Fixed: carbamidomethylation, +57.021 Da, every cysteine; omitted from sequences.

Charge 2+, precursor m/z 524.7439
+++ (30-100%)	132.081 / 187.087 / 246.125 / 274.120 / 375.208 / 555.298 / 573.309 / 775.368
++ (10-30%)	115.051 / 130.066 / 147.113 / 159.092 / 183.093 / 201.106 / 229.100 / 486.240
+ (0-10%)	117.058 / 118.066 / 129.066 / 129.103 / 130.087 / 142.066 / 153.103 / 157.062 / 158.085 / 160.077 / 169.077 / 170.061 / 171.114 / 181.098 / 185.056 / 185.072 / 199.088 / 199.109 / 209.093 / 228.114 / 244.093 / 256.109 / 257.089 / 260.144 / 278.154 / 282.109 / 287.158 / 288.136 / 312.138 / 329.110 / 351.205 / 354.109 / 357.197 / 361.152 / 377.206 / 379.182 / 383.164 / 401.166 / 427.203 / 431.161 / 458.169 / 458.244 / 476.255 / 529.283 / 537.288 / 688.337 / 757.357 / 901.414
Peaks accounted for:
y1 +K: 147.113
y2 +M: 278.154
y3 +P: 375.208
y4 +T: 476.255
y5 +P: 573.309
y5++: 287.158
y6 +D: 688.337
y7 +S: 775.368
b2 +SW: 274.120
b3 +S: 361.152
y1-H2O: 129.103
y1-NH3: 130.087
y2-H2O: 260.144
y3-H2O: 357.197
y4-H2O: 458.244
y5-H2O: 555.298
y7-H2O: 757.357
y7-H2O++: 379.182
b2-H2O: 256.109
b4-H2O: 458.169
a2: 246.125
internal PT-CO: 171.114
internal PT-H2O: 181.098
internal PT: 199.109
internal PM-CO: 201.106
internal PM: 229.100
internal SDPT: 401.166
internal PTPM: 427.203
W immonium: 159.092
Assignment: SWSDPTPMK
Posterior probability: 0.99
Mods: none
Calculated monoisotopic mass: 1047.4695 Da
Mass error: +3.5 ppm
Order taken from the database: S1-W2

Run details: Sampled organism(s): Homo sapiens. The sample was digested using trypsin. Fragmentation = HCD.